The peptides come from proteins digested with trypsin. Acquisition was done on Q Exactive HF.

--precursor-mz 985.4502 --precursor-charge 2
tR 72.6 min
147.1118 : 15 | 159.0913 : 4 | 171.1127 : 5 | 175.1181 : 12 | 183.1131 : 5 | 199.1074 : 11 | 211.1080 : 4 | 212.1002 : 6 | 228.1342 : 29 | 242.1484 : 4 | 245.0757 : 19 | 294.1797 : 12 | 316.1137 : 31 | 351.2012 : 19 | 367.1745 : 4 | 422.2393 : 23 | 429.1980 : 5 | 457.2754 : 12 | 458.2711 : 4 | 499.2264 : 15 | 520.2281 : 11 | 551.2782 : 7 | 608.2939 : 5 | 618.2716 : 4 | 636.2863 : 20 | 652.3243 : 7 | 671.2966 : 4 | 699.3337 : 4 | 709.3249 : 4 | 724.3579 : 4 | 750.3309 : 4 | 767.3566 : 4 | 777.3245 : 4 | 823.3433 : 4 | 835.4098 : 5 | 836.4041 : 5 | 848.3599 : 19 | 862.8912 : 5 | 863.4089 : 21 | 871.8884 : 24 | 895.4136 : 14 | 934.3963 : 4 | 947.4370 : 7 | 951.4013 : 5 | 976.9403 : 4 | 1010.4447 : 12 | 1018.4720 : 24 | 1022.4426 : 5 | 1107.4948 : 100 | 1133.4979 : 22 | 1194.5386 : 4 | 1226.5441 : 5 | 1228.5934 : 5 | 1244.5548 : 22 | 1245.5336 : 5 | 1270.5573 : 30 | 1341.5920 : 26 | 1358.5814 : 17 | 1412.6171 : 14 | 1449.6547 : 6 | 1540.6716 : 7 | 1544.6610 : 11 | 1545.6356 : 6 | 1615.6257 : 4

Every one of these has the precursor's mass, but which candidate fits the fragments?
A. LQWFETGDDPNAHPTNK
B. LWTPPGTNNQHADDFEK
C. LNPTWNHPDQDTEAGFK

Candidate C. b and y ions that find a matching peak: 2 for A, 1 for B and 16 for C.

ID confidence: 0.90
Peaks accounted for:
y1: 147.1118
imm. W: 159.0913
int(PT-CO): 171.1127
int(PT): 199.1074
b2-NH3: 211.1080
int(NP): 212.1002
b2: 228.1342
y2: 294.1797
y3: 351.2012
y4: 422.2393
int(NPTW): 499.2264
y5: 551.2782
int(PTWNH): 636.2863
y6: 652.3243
y12-NH3++: 671.2966
b6-NH3: 709.3249
y7-NH3: 750.3309
y7: 767.3566
y15-H2O++: 862.8912
b7: 863.4089
y15++: 871.8884
y8: 895.4136
prec-NH3++: 976.9403
y9: 1010.4447
y10: 1107.4948
y11-H2O: 1226.5441
y11: 1244.5548
y12-NH3: 1341.5920
y12: 1358.5814
y13: 1544.6610